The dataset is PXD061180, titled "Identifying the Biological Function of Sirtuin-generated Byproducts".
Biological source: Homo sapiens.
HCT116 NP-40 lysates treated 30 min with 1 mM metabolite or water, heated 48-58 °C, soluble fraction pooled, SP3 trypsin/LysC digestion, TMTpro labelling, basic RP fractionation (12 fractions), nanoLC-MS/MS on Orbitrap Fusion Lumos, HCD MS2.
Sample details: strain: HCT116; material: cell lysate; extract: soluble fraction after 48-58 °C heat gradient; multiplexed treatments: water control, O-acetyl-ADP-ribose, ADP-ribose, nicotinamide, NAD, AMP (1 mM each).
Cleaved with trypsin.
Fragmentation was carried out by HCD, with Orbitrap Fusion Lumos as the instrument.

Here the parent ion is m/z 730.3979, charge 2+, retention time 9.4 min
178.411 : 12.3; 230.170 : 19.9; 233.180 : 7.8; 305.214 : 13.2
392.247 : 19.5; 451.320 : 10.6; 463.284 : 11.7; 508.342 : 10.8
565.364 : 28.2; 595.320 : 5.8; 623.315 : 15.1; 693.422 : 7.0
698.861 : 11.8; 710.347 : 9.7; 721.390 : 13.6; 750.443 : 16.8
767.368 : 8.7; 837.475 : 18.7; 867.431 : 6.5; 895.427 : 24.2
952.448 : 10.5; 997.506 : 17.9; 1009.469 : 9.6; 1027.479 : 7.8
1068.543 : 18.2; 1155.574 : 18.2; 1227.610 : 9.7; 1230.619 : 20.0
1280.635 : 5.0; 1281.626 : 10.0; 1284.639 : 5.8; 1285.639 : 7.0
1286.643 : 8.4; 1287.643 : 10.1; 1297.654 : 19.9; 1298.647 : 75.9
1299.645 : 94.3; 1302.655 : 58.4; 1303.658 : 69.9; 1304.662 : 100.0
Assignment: (tmtpro)-SAC(cam)SGQGGK(tmtpro)
Match confidence: secure, 99%
Competing matches: none
Mods: a TMTpro tag on the N-terminus, carbamidomethylation on C3 and a TMTpro tag on K9 | Formula: C47[13C]14H104N14[15N]4O20S | Calculated mass: 1458.7746 Da | Precursor mass error: +4.5 ppm | Share of listed intensity explained: 33% | Backbone bonds with an ion: 8 of 8 | Organism: Homo sapiens | Cleavage: one end was not made by the enzyme | Stretches of unproven order: none
Interpreted peaks: y3 565.364, b6 895.427, b1 392.247, y6 837.475, y8 1068.543, y7 997.506, y5 750.443, b3 623.315, precursor-H2O++ 721.390, tag ion 305.214, b2 463.284, y2 508.342, y1 451.320, b7 952.448, b4 710.347, b8 1009.469, b5 767.368, y4 693.422, a6 867.431, a3 595.320